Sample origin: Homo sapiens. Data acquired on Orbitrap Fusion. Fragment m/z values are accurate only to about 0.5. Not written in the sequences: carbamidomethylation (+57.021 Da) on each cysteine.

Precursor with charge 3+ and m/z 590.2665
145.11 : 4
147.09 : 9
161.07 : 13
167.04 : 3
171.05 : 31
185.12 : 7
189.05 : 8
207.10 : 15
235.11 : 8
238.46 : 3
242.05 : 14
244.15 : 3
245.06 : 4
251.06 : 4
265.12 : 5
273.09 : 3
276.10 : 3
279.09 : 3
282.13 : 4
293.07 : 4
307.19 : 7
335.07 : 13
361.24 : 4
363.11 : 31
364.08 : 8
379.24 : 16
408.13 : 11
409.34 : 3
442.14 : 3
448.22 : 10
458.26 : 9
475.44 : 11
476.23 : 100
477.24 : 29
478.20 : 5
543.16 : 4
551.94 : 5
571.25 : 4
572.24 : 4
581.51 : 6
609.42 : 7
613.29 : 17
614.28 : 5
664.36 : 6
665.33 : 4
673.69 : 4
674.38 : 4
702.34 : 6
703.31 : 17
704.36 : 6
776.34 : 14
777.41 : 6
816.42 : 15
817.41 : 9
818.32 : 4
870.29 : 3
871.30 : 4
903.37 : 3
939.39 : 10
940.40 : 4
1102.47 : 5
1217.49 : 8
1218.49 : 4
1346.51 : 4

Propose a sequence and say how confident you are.
STAYEDYYYHPPPR(+10.01) (confidence 99%)

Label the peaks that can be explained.
y1: 185.12
y2: 282.13
y3: 379.24
y4: 476.23
y5: 613.29
y5++: 307.19
y6: 776.34
y7: 939.39
y8: 1102.47
y8++: 551.94
y9: 1217.49
y9++: 609.42
y10: 1346.51
y10++: 673.69
b2: 189.05
y1-H2O: 167.04
y2-NH3: 265.12
y3-H2O: 361.24
y4-H2O: 458.26
b2-H2O: 171.05
b3-H2O: 242.05
a2: 161.07
y4 isotope: 477.24
y5 isotope: 614.28
y6 isotope: 777.41
y7 isotope: 940.40
y9 isotope: 1218.49

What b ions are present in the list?
b2.

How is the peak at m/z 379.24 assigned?
Peak m/z 379.24 -> y3: the last 3 residues (PPR), charge 1+.

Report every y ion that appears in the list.
y1, y2, y3, y4, y5, y6, y7, y8, y9 and y10.

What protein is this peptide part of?
Heterogeneous nuclear ribonucleoprotein R (HNRNPR, O43390), residues 428 to 441.